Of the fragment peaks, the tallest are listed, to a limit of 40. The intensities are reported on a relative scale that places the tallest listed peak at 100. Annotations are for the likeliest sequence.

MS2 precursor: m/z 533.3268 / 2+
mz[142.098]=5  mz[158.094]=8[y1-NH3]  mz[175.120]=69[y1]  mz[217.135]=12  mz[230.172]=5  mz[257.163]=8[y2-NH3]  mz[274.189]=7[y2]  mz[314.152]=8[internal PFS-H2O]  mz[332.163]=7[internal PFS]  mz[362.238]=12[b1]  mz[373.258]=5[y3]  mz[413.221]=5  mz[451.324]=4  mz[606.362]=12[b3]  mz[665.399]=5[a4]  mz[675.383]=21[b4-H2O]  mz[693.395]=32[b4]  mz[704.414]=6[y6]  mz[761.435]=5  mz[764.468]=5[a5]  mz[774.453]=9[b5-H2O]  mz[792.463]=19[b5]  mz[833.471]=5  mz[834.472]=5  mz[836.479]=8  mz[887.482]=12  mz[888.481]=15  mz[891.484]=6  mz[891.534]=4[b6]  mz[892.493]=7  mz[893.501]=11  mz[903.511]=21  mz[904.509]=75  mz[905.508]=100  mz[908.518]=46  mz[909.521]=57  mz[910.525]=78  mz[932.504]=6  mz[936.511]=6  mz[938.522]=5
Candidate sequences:
1. [TMTpro]-GPFSVVR: almost certain, 99%
Formula: C43[13C]7H81N11[15N]2O12; Theoretical neutral mass: 1064.6303 Da; Bonds covered: 5 of 6; Organism: Mus musculus; Precursor neutral mass: 1064.639 Da; Residues the ladder does not order: P2-F3

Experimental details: The biological material was derived from Mus musculus. The sample: run type: fraction series; material: hippocampus; fraction: 8. Proteins were cut into peptides with trypsin. The instrument was Orbitrap Exploris 480, and the fragmentation method was HCD.